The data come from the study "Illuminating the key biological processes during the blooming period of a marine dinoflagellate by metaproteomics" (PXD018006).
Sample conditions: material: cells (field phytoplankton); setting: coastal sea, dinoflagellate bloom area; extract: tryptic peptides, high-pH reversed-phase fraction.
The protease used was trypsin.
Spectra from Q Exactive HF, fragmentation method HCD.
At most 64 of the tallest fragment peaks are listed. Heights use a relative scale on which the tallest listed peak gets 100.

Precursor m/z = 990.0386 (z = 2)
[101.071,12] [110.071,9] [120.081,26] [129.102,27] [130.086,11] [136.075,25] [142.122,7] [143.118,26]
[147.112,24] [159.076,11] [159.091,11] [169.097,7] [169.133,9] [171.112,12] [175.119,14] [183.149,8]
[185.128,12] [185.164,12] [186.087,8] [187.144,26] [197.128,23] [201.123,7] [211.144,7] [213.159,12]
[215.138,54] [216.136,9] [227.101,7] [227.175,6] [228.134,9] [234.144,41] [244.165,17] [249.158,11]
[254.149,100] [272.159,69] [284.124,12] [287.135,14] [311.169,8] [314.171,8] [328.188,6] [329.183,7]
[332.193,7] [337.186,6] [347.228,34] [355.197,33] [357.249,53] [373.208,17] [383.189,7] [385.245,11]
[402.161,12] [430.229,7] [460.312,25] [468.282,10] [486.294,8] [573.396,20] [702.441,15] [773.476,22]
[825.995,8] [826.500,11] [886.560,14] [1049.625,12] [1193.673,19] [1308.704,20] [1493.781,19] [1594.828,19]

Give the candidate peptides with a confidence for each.
ITGITGQDGSYLAELLLSK
Certainty: 99%

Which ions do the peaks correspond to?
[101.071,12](imm(Q)) [110.071,9](unassigned) [120.081,26](unassigned) [129.102,27](y(1)-H2O) [130.086,11](y(1)-NH3) [136.075,25](imm(Y)) [142.122,7](unassigned) [143.118,26](internal GI-CO)
[147.112,24](y(1)) [159.076,11](internal TG) [159.091,11](unassigned) [169.097,7](unassigned) [169.133,9](unassigned) [171.112,12](internal GI) [175.119,14](unassigned) [183.149,8](unassigned)
[185.128,12](internal LA) [185.164,12](unassigned) [186.087,8](internal GQ) [187.144,26](a(2)) [197.128,23](b(2)-H2O) [201.123,7](internal LS) [211.144,7](unassigned) [213.159,12](unassigned)
[215.138,54](b(2)) [216.136,9](y(2)-H2O) [227.101,7](unassigned) [227.175,6](internal LL) [228.134,9](unassigned) [234.144,41](y(2)) [244.165,17](a(3)) [249.158,11](unassigned)
[254.149,100](b(3)-H2O) [272.159,69](b(3)) [284.124,12](unassigned) [287.135,14](internal TGQ) [311.169,8](unassigned) [314.171,8](internal LAE) [328.188,6](unassigned) [329.183,7](internal GITG)
[332.193,7](unassigned) [337.186,6](unassigned) [347.228,34](y(3)) [355.197,33](unassigned) [357.249,53](a(4)) [373.208,17](internal TGIT) [383.189,7](unassigned) [385.245,11](b(4))
[402.161,12](internal TGQD) [430.229,7](unassigned) [460.312,25](y(4)) [468.282,10](b(5)-H2O) [486.294,8](b(5)) [573.396,20](y(5)) [702.441,15](y(6)) [773.476,22](y(7))
[825.995,8](unassigned) [826.500,11](unassigned) [886.560,14](y(8)) [1049.625,12](y(9)) [1193.673,19](y(11)) [1308.704,20](y(12)) [1493.781,19](y(14)) [1594.828,19](y(15))

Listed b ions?
b2, b3, b4 and b5.